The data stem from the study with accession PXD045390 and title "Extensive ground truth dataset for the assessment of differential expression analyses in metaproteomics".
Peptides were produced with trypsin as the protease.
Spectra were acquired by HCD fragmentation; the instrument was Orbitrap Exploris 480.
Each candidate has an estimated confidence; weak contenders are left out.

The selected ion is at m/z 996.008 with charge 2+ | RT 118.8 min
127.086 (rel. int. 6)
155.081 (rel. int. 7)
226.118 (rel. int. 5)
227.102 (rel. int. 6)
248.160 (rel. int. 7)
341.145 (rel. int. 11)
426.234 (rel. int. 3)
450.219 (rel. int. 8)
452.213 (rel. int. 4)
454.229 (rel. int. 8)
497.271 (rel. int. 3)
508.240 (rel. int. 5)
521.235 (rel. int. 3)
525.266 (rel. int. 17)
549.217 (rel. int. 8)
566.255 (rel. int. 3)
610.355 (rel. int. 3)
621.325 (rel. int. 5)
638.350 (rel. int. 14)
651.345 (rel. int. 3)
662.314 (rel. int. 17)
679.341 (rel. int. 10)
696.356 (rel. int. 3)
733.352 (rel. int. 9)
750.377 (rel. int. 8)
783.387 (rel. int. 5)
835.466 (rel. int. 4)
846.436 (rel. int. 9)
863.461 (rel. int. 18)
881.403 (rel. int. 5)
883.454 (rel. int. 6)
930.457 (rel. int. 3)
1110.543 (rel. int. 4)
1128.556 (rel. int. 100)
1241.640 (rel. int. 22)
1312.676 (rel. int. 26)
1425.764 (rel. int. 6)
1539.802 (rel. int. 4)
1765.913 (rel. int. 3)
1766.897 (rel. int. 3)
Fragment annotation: {"y(2)": 248.160, "y(4)": 450.219, "y(6)": 696.356, "y(7)": 783.387, "y(8)": 930.457, "y(10)": 1128.556, "y(11)": 1241.640, "y(11)++": 621.325, "y(12)": 1312.676, "y(13)": 1425.764, "y(14)": 1539.802, "y(16)": 1765.913, "y(16)++": 883.454, "b(2)": 155.081, "b(3)": 226.118, "b(5)": 452.213, "b(6)": 566.255, "b(7)": 679.341, "b(8)": 750.377, "b(9)": 863.461, "y(10)-H2O": 1110.543, "b(7)-NH3": 662.314, "b(8)-NH3": 733.352, "b(9)-NH3": 846.436, "a(2)": 127.086, "a(7)": 651.345, "a(9)": 835.466, "PE internal": 227.102, "PEN internal": 341.145, "PENL internal": 454.229, "PENLA internal": 525.266, "PENLAI internal": 638.350}
Best hit: GPAPENLAIPTFSFVSDTK
Match probability: 99%
Modified residues: none